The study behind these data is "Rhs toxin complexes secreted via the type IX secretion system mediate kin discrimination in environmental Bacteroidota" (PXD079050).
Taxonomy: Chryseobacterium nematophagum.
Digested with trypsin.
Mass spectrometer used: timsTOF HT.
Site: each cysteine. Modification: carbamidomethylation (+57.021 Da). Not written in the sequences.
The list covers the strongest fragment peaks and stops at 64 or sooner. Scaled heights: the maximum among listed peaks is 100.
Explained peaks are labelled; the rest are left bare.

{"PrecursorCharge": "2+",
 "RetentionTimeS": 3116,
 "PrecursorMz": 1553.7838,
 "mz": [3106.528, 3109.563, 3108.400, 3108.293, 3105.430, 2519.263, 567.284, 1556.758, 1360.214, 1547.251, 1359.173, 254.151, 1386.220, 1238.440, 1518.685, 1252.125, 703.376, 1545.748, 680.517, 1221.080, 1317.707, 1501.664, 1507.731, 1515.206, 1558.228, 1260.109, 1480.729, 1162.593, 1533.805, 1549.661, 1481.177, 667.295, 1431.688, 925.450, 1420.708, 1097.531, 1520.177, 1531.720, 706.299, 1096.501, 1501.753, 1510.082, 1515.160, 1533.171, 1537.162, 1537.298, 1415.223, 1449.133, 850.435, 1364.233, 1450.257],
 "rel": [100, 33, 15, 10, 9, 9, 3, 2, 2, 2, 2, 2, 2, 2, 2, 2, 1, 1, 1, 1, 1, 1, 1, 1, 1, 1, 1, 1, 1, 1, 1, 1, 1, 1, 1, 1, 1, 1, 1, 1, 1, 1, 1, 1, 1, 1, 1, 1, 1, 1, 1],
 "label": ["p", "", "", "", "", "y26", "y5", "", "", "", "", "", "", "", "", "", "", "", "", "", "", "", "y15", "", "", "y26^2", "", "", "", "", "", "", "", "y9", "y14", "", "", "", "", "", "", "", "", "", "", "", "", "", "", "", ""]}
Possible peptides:
1) DYLPVPQSSTGNGAIVSNPLGNASSIYGAEK (confidence 60%)
Measured neutral mass: 3105.553 Da